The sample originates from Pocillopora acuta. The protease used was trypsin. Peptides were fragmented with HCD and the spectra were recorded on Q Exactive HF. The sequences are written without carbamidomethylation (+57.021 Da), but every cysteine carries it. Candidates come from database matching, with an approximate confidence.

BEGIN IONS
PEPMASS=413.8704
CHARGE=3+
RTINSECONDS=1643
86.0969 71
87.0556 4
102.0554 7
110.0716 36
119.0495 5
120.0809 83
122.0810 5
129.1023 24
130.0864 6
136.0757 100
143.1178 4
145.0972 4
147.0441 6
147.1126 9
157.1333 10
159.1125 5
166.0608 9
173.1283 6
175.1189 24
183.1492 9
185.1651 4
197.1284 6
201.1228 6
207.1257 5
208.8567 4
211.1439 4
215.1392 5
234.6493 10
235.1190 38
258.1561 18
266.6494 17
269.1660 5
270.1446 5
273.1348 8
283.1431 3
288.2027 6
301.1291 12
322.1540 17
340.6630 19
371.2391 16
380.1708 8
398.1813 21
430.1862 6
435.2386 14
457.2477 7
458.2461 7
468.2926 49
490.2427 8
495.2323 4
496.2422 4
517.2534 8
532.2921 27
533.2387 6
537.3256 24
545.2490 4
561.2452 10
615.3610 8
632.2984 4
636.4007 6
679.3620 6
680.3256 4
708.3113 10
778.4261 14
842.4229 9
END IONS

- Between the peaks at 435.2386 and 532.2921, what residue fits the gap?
  The interval measures 97.0535 and matches proline (P), residue mass 97.0528.

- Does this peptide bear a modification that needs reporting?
  Yes. On the peptide: oxidation on M8.

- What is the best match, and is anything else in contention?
  YPHYFPIM(+15.99)R
Assignment confidence: secure

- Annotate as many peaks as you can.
  175.1189 [y1] | 322.1540 [y2] | 435.2386 [y3] | 532.2921 [y4] | 266.6494 [y4++] | 679.3620 [y5] | 842.4229 [y6] | 490.2427 [y7++] | 398.1813 [b3] | 561.2452 [b4] | 708.3113 [b5] | 258.1561 [y2-CH4SO] | 371.2391 [y3-CH4SO] | 468.2926 [y4-CH4SO] | 234.6493 [y4-CH4SO++] | 615.3610 [y5-CH4SO] | 778.4261 [y6-CH4SO] | 458.2461 [y7-CH4SO++] | 380.1708 [b3-H2O] | 183.1492 [internal-PI-CO] | 207.1257 [internal-PH-CO] | 211.1439 [internal-PI] | 235.1190 [internal-PH] | 273.1348 [internal-HY-CO] | 301.1291 [internal-HY] | 545.2490 [internal-PHYF] | 86.0969 [immonium L/I] | 110.0716 [immonium H] | 120.0809 [immonium F] | 136.0757 [immonium Y]